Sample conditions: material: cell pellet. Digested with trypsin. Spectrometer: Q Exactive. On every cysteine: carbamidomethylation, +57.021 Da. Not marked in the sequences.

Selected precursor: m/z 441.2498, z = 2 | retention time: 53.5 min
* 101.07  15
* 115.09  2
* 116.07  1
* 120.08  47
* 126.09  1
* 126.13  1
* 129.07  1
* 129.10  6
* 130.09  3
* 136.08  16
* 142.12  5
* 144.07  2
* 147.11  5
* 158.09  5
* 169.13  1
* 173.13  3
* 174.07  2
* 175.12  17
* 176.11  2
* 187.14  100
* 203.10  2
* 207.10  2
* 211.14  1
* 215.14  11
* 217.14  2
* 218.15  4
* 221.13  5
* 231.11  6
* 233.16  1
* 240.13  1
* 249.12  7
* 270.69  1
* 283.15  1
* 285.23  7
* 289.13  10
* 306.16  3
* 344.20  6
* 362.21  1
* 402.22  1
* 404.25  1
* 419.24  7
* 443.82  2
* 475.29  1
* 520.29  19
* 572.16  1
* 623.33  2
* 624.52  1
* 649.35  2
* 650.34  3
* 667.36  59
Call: TLFTIMR (0.99)
PTMs: none | Elemental formula: C40H68N10O10S | Calculated monoisotopic mass: 880.4841 Da | Precursor error: +1.1 ppm | Bonds covered: 5 of 6 | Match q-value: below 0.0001 | From protein: Erythromycin esterase family protein (FUT82_07720, A0A0B7GVQ1) | Residues: 121-127 | Measured neutral mass: 880.485 Da
Fragment annotation: 187.14 [a2+], 667.36 [y5+], 120.08 [Imm-F], 520.29 [y4+], 175.12 [y1+], 215.14 [b2+], 289.13 [y2-NH3+], 419.24 [y3+], 249.12 [internal FT], 344.20 [b3-H2O+], 231.11 [internal FT-H2O], 158.09 [y1-NH3+], 221.13 [internal FT-CO], 306.16 [y2+], 649.35 [y5-H2O+], 362.21 [b3+], 402.22 [y3-NH3+]